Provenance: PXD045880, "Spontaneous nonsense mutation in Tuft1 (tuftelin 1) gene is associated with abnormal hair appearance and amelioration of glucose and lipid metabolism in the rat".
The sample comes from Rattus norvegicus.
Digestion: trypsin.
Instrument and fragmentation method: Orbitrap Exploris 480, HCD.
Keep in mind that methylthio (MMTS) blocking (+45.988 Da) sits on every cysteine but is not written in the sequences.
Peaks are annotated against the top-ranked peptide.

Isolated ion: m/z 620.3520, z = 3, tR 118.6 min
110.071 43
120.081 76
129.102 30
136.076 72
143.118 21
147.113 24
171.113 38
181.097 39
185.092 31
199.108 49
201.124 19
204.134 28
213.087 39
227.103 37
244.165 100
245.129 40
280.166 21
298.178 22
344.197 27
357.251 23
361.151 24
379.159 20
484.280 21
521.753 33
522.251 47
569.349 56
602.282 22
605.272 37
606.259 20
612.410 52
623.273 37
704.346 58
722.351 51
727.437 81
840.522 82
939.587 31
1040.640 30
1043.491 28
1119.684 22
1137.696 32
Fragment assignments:
  120.081 F immonium
  129.102 y1-H2O
  136.076 Y immonium
  147.113 y1
  171.113 int. PT-CO
  181.097 int. PT-H2O
  199.108 int. PT
  201.124 int. TV
  244.165 y2
  245.129 int. PF
  280.166 int. VPT-H2O
  298.178 int. VPT
  344.197 int. PFV
  357.251 y3
  361.151 b3-H2O
  379.159 b3
  569.349 y11++
  605.272 b5-H2O
  606.259 b5-NH3
  612.410 y6
  704.346 b6-H2O
  722.351 b6
  727.437 y7
  840.522 y8
  939.587 y9
  1040.640 y10
  1119.684 y11-H2O
  1137.696 y11
Putative IDs:
  QSYPFVPTVLDGVVLPK, near certain
Calculated mass: 1858.0240 Da; Explained intensity: 75%; Cleavages seen: 10 of 16; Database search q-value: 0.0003; Observed mass: 1858.034 Da